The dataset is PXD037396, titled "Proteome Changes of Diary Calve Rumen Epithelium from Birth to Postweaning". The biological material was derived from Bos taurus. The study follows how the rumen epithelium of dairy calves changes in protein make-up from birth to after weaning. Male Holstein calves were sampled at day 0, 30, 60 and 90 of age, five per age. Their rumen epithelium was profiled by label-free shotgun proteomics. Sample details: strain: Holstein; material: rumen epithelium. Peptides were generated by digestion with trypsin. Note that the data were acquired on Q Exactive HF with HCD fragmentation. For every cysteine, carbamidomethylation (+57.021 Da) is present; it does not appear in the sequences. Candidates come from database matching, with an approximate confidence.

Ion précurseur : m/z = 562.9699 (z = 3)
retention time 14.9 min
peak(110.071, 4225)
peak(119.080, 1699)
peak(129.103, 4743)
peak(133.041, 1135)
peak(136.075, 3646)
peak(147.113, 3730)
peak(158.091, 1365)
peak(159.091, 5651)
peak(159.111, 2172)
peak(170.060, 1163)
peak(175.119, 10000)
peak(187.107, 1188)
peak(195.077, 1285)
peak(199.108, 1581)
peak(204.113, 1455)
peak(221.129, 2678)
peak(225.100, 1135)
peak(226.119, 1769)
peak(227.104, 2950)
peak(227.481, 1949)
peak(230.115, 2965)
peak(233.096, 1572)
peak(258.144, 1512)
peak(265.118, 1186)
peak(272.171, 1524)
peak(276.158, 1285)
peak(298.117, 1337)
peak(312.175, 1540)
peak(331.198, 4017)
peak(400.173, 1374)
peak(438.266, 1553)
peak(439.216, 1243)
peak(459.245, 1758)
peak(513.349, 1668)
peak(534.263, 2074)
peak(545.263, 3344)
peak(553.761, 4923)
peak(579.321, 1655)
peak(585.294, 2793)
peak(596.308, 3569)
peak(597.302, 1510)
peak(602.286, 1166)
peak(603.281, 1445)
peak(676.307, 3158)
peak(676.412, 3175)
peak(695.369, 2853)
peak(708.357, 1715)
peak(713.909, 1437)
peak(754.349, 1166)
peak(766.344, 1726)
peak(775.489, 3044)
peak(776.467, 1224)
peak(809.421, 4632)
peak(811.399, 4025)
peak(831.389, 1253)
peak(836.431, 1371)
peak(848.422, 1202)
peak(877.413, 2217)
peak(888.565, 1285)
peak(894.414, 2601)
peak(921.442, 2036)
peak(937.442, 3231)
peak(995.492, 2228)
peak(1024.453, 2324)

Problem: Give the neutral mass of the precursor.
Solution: 1685.888 Da, which is the difference m/z − 1.00728 multiplied by 3.

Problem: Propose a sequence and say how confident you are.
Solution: MEKGEHSIVYLKPR - 99%

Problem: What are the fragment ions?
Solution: y1 = 175.119, H immonium = 110.071, Y immonium = 136.075, y5 = 676.412, b8-H2O = 894.414, y4 = 513.349, a2 = 233.096, y2 = 272.171, y12(2+) = 713.909, b7(2+) = 400.173, y1-NH3 = 158.091, y7 = 888.565

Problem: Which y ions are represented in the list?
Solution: y1, y2, y4, y5, y7 and y12.

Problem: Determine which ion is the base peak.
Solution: The annotation at m/z 175.119 is y1, which stands for the last residue (R), charge 1+.